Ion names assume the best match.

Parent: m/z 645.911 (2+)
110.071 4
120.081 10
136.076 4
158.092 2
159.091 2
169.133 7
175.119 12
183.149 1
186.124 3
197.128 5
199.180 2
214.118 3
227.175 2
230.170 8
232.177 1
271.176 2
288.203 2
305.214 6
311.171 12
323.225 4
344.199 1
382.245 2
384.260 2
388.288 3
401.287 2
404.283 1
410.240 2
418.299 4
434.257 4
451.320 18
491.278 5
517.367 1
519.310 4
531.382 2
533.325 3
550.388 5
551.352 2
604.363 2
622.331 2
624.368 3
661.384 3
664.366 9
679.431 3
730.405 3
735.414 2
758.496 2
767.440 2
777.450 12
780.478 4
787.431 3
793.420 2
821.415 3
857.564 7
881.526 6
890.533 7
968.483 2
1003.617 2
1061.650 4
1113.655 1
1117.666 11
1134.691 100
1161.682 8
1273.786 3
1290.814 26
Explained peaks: 1290.814 is precursor, 175.119 is y1, 777.450 is b4, 664.366 is b3, 890.533 is b5, 857.564 is y7, 305.214 is tag ion, 434.257 is b1, 533.325 is b2, 271.176 is y2-NH3, 1003.617 is b6, 288.203 is y2, 758.496 is y6, 158.092 is y1-NH3, 384.260 is y3-NH3, 401.287 is y3
Possible sequences:
#1 [+304.2071]-EVMLILIR (99%)
Mods: a TMTpro tag on the N-terminus; Source protein: Splicing factor 3B subunit 1 (Sf3b1, Q99NB9); Organism: Mus musculus; Residues the ladder does not order: none

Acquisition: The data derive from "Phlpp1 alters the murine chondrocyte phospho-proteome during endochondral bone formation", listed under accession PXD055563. The sample derives from Mus musculus. The sample: material: chondrocytes; extract: total protein (unenriched); fraction: 06. Cleaved with trypsin. Run on Orbitrap Fusion Lumos.